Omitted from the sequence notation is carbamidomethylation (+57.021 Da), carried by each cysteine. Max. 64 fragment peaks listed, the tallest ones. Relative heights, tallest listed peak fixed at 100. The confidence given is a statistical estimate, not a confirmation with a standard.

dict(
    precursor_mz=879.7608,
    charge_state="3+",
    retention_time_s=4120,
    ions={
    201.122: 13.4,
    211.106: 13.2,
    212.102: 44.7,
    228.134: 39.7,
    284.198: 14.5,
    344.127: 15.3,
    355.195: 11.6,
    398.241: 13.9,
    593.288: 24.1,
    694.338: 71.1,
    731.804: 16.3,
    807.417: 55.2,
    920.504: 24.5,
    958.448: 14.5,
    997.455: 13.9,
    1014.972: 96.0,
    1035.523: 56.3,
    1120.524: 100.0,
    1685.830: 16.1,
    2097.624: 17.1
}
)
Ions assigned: internal-NP = 212.102, internal-LN = 228.134, b3 = 284.198, internal-PMD = 344.127, b4 = 398.241, y5 = 593.288, y6 = 694.338, y7 = 807.417, y8 = 920.504, y16++ = 1014.972, y9 = 1035.523, y18++ = 1120.524, y13 = 1685.830
Shortlist:
#1 AVLNPNPMDFCTK[GG]DLLTTTSER: 90%
Mods: a diglycine remnant of ubiquitin on K13
Elemental formula: C111H181N31O39S2
Bonds covered: 9 of 21
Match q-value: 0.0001
Protein match: Probable helicase senataxin (Setx, A2AKX3)
Residues: 1881-1902

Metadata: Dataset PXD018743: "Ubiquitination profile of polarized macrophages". Origin (species): Mus musculus. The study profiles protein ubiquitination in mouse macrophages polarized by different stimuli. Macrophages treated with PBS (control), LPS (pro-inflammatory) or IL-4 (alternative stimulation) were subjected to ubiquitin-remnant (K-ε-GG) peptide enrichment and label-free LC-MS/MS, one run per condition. Sample conditions: material: macrophages; treatment: vehicle (PBS); extract: K-ε-GG ubiquitin remnant peptide enrichment. The peptides come from proteins digested with trypsin. The spectra come from Q Exactive, and fragmentation was by HCD.